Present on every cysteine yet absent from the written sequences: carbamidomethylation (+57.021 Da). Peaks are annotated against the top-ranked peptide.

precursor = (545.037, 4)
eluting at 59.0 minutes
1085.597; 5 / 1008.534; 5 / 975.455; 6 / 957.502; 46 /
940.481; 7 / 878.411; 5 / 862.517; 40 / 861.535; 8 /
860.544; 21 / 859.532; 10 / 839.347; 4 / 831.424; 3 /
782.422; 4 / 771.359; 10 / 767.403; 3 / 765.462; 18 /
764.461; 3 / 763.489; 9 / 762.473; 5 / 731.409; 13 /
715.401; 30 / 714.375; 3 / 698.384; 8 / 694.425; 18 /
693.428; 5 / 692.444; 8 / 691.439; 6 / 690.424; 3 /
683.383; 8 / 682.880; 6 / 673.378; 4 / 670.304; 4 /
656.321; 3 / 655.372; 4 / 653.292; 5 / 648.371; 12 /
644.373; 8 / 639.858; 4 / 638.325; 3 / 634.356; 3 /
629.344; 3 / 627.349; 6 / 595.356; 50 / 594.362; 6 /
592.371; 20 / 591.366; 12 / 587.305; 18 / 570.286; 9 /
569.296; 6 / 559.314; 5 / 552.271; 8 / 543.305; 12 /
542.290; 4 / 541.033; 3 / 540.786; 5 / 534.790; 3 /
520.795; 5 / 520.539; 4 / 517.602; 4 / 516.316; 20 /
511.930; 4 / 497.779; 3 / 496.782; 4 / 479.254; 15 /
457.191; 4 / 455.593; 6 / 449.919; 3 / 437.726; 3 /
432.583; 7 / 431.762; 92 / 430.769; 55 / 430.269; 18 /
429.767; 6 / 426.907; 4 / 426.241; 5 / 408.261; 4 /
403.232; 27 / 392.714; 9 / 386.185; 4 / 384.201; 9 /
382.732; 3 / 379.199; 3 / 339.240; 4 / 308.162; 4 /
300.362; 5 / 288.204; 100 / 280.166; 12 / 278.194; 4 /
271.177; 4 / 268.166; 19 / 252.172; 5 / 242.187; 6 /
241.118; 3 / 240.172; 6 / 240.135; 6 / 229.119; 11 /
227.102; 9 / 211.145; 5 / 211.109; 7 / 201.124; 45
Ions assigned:
288.204 → y2 +LR
403.232 → y3 +D
516.316 → y4 +L
644.373 → y5 +Q
731.409 → y6 +S
957.502 → y8 +PE
479.254 → y8^2
1085.597 → y9 +K
543.305 → y9^2
648.371 → y11^2 +PL
432.583 → y11^3
587.305 → b5
715.401 → b6 +K
511.930 → b13^3
271.177 → y2-NH3
627.349 → y5-NH3
714.375 → y6-NH3
940.481 → y8-NH3
534.790 → y9-NH3^2
639.858 → y11-NH3^2
682.880 → y12-H3PO4^2
240.135 → b2-H2O
241.118 → b2-NH3
457.191 → b4-NH3
569.296 → b5-H2O
392.714 → b7-H3PO4^2
497.779 → b9-H3PO4^2
782.422 → b14-H3PO4^2
559.314 → a5
520.539 → prec-H3PO4^4
540.786 → prec-NH3^4
339.240 → PLK internal
670.304 → PESQLD internal
541.033 → prec-NH3^4+i
683.383 → y12-H3PO4^2+i
Leading candidate: KEESLKS(ph)PLKPESQLDLR
Probability: 99%
Modified residues: phosphorylation on S7
Molecular formula: C91H158N25O34P
Bond coverage: 10 of 17
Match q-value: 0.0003
Species: Homo sapiens
Measured neutral mass: 2176.119 Da
Order taken from the database: K1-L5, P8-L9, P11-E12, L17-R18

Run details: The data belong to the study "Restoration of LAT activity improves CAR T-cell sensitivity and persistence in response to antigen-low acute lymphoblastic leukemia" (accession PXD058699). The sample comes from Homo sapiens. The sample: strain: Jurkat (CD22BBz CAR clone) co-incubated with NALM6; material: cells; time: 15 min co-incubation; extract: phosphopeptides (TiO2 and Fe-NTA enrichment); fraction: high pH fraction 11. The proteins had been digested by trypsin. Spectra were acquired by HCD fragmentation; the instrument was Q Exactive HF-X.